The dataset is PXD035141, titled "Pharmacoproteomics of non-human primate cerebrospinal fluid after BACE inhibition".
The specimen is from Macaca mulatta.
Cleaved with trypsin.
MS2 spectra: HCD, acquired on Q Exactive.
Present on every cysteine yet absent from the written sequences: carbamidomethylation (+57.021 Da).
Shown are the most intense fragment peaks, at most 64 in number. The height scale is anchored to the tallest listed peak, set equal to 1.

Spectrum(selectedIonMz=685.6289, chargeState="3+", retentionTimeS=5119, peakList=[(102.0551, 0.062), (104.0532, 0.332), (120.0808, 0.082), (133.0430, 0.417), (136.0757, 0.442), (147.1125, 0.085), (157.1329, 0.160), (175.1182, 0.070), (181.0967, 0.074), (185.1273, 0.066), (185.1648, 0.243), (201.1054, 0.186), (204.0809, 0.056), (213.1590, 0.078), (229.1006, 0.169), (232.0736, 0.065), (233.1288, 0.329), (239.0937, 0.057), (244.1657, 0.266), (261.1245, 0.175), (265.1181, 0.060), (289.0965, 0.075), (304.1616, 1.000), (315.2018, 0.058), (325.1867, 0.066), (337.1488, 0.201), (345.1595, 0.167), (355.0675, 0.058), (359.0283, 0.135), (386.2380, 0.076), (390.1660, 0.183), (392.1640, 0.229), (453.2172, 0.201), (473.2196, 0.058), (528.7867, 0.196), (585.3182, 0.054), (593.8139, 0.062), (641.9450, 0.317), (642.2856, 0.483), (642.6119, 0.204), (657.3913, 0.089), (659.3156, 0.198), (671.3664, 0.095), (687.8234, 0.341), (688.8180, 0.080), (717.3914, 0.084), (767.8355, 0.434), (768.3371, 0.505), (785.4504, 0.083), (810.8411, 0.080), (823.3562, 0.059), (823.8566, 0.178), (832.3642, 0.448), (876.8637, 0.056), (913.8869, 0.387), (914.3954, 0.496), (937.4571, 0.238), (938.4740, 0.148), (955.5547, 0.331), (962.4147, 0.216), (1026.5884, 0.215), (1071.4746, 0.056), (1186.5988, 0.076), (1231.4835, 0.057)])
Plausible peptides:
1) MPYECGPSLDVCARDER 99%
Elemental formula: C83H131N25O30S3
Theoretical neutral mass: 2053.8656 Da
Precursor mass error: -0.3 ppm
Cleavages seen: 9 of 16
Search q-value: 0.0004
Order not fixed by the main ion series: P7-D10, V11-D15
Marked peaks: 304.16 y2, 768.34 y13^2 iso1, 914.40 y15^2 iso1, 832.36 y14^2, 136.08 Y immonium, 767.84 y13^2, 133.04 C(cam) immonium, 913.89 y15^2, 687.82 y12^2, 104.05 M immonium, 641.95 y16^3, 392.16 b3, 962.41 y16^2, 453.22 y7^2, 659.32 y11^2, 201.11 a2, 390.17 PYE internal, 823.86 y14-NH3^2, 229.10 b2, 175.12 y1, 102.06 E immonium, 823.36 y14-H2O^2
Probable second peptide in the scan: ALCAGLQATVAAPK (2+, m/z 685.88): 147.11 y1, 185.13 b2, 244.17 y2, 315.20 y3, 345.16 b3, 386.24 y4, 473.22 b5, 657.39 y7, 785.45 y8, 955.55 y10, 1026.59 y11